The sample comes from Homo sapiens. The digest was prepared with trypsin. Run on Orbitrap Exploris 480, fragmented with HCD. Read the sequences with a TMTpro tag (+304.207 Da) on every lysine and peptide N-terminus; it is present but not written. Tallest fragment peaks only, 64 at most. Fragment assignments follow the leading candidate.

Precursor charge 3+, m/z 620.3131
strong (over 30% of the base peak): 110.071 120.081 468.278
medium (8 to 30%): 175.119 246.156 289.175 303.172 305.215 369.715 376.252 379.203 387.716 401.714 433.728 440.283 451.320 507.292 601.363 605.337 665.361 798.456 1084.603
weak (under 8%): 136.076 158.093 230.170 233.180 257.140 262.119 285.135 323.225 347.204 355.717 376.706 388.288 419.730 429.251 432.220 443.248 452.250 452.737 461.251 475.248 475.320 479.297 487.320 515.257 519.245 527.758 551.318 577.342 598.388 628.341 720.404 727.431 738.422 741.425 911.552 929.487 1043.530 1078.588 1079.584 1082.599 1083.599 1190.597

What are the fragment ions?
110.07 immonium H | 120.08 immonium F | 136.08 immonium Y | 158.09 y1-NH3 | 175.12 y1 | 246.16 y2 | 257.14 int(HF-CO) | 262.12 int(FN) | 285.14 int(HF) | 303.17 b2²⁺ | 305.22 tag ion | 376.71 b3²⁺ | 432.22 y4 | 433.73 b4²⁺ | 440.28 a1 | 468.28 b1 | 515.26 y5-CH4SO | 519.25 b6-NH3²⁺ | 527.76 b6²⁺ | 577.34 a2 | 605.34 b2 | 628.34 y6-CH4SO | 741.43 y7-CH4SO | 929.49 y9-CH4SO | 1043.53 y10-CH4SO | 1190.60 y11-CH4SO

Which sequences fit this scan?
YHFNMGLLM[Oxidation]GEAR (prob. 95%)